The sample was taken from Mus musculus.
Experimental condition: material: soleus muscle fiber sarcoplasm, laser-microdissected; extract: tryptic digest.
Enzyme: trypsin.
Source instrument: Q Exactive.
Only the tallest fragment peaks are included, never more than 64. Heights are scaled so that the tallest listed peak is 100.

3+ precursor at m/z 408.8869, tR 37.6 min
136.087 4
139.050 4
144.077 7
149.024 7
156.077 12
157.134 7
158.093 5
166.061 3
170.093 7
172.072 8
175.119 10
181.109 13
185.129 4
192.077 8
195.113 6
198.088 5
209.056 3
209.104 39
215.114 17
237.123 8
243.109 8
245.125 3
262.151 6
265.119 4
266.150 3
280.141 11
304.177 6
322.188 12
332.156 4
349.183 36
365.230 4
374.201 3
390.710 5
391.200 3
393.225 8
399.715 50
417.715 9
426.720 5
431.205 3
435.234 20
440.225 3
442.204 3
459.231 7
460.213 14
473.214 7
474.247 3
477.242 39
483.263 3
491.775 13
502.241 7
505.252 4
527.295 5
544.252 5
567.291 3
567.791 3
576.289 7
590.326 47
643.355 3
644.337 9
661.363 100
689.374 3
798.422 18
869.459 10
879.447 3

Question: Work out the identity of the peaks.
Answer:
ion	m/z
y1	175.119
y2	262.151
y3	349.183
y4	477.242
y5	590.326
y6	661.363
y7	798.422
y7++	399.715
y8	869.459
y8++	435.234
y9++	491.775
y10++	527.295
b1	172.072
b2	243.109
y1-NH3	158.093
y2-NH3	245.125
y3-NH3	332.156
y4-H2O	459.231
y4-NH3	460.213
y6-H2O	643.355
y6-NH3	644.337
y7-H2O++	390.710
y7-NH3++	391.200
y8-NH3++	426.720
y9-NH3++	483.263
a1	144.077
a2	215.114
AL-CO internal	157.134
AH-CO internal	181.109
AL internal	185.129
AH internal	209.104
AHA internal	280.141
LAH internal	322.188
ALAH internal	393.225

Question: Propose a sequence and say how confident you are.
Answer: [Carbamidomethyl]-NALAHALQSSR, probability 90%

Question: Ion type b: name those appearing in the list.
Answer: b1 and b2.